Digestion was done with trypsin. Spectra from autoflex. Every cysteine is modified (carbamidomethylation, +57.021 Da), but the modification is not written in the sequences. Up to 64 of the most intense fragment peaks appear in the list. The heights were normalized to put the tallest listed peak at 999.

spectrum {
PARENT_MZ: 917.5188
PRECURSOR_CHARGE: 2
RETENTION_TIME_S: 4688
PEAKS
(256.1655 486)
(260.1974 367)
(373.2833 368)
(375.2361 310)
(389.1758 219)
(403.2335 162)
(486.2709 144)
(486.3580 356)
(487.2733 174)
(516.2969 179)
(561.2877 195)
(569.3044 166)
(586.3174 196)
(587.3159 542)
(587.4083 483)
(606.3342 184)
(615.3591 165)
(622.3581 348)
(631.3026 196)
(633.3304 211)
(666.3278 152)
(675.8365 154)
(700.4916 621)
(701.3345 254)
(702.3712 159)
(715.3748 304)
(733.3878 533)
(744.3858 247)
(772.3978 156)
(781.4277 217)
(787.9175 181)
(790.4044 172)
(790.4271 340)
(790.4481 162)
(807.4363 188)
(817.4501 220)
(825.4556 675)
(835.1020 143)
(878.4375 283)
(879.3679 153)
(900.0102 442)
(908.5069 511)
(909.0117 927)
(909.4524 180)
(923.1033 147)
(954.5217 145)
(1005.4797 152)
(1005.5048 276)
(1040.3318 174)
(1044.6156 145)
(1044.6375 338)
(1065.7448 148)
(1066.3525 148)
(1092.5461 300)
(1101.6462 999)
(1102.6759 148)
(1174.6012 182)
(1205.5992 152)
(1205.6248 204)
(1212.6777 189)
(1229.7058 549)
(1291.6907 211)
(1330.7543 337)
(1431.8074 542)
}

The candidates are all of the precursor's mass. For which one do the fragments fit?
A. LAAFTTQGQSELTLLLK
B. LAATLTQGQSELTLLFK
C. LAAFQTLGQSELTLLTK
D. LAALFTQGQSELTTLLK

The answer is A, LAAFTTQGQSELTLLLK. Match counts for b and y ions: 17 for A, 2 for B, 4 for C and 5 for D.

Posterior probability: 0.99
Annotated peaks: y2 +LK 260.1974, y3 +L 373.2833, y4 +L 486.3580, y5 +T 587.4083, y6 +L 700.4916, y9 +QSE 1044.6375, y10 +G 1101.6462, y11 +Q 1229.7058, y11++ 615.3591, y12 +T 1330.7543, y13 +T 1431.8074, y15++ +AF 825.4556, b3 +LAA 256.1655, b4 +F 403.2335, b7 +TTQ 733.3878, b8 +G 790.4044, b10 +QS 1005.5048, y11-NH3 1212.6777, y14-NH3++ 781.4277, b5-H2O 486.2709, b6-H2O 587.3159, b7-H2O 715.3748, b8-H2O 772.3978, a4 375.2361, parent-H2O++ 908.5069, parent-NH3++ 909.0117